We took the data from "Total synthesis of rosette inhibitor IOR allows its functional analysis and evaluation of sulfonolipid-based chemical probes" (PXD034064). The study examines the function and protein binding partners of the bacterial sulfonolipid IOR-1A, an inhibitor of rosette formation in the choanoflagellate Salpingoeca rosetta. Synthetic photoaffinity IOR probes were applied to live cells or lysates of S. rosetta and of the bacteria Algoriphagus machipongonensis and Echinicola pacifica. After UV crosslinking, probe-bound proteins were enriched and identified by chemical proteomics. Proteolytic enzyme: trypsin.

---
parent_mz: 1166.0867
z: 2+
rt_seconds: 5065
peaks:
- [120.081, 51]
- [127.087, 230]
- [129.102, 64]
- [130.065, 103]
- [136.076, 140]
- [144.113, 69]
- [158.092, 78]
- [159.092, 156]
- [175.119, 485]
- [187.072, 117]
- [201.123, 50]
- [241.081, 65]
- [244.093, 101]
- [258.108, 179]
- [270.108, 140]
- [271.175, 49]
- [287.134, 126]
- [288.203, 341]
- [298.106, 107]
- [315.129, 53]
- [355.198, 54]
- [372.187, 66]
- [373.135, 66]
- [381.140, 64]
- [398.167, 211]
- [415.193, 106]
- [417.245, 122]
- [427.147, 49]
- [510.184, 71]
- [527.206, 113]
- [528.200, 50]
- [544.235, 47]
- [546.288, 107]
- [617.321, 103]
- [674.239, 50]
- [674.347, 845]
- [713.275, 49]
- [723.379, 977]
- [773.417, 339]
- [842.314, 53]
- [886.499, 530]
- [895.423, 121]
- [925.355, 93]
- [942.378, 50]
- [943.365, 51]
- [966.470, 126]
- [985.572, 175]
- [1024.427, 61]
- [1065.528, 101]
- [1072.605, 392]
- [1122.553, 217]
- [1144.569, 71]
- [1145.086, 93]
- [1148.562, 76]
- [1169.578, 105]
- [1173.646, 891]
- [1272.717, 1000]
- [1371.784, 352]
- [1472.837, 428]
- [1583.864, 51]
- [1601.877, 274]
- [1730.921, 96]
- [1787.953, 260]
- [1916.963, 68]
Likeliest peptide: (carb)-KDQEGEETVVTSVLVGAEELR
Confidence in the match: 45%
Next best: K(carb)DQEGEETVVTSVLVGAEELR, probability 45%
From protein: Kinesin motor domain-containing protein (PTSG_00960, F2TXZ8)
Position in protein: 709-729
Taxon: Salpingoeca rosetta
Precursor neutral mass: 2330.159 Da
Interpreted peaks, assuming the first: 144.113 [a1], 158.092 [y1-NH3], 175.119 [y1], 187.072 [int(EG)], 201.123 [int(TV)], 244.093 [int(DQ)], 258.108 [int(QE)], 270.108 [b2-NH3], 271.175 [y2-NH3], 287.134 [b2], 288.203 [y2], 315.129 [int(QEG)], 373.135 [int(DQE)], 398.167 [b3-NH3], 415.193 [b3], 417.245 [y3], 527.206 [b4-NH3], 544.235 [b4], 546.288 [y4], 617.321 [y5], 674.347 [y6], 713.275 [b6-NH3], 773.417 [y7], 842.314 [b7-NH3], 886.499 [y8], 942.378 [b8-H2O], 943.365 [b8-NH3], 985.572 [y9], 1072.605 [y10], 1173.646 [y11], 1272.717 [y12], 1371.784 [y13], 1472.837 [y14], 1583.864 [y15-H2O], 1601.877 [y15], 1730.921 [y16], 1787.953 [y17], 1916.963 [y18]